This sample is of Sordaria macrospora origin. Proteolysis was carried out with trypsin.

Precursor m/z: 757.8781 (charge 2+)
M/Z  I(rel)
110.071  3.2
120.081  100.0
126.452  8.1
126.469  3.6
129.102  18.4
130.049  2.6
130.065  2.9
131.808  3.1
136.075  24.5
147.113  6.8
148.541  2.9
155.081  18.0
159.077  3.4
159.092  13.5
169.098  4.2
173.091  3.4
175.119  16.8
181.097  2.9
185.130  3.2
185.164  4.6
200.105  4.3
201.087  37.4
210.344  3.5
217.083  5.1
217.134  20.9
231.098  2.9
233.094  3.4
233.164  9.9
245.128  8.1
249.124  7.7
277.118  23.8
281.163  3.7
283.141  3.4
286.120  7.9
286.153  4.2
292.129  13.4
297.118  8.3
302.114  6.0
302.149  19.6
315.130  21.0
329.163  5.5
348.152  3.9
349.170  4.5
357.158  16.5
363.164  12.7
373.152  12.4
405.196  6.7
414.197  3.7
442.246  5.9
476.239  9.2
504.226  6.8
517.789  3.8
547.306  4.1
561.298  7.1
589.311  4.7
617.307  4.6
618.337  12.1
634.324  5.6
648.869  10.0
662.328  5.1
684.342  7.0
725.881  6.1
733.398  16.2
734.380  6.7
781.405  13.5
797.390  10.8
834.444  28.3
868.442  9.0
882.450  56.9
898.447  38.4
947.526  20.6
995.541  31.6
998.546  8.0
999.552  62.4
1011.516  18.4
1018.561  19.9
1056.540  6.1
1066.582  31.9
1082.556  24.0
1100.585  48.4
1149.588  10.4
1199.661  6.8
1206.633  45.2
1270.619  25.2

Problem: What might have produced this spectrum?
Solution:
* FPGMAITYALM(+15.99)QR | good
* FPGM(+15.99)AITYALMQR | speculative
The fragments leave the site open.

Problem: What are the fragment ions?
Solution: 120.081 immonium F | 898.447 y7 | 834.444 y7-CH4SO | 1270.619 y11 | 136.075 immonium Y | 1082.556 y9 | 217.134 a2 | 947.526 y8-CH4SO | 1018.561 y9-CH4SO | 302.149 b3 | 1011.516 y8 | 175.119 y1 | 357.158 int PGMA | 733.398 y6-CH4SO | 797.390 y6 | 245.128 b2 | 286.120 int PGM | 684.342 y12(2+) | 504.226 b5 | 634.324 y5 | 589.311 a6 | 617.307 b6 | 286.153 y2-NH3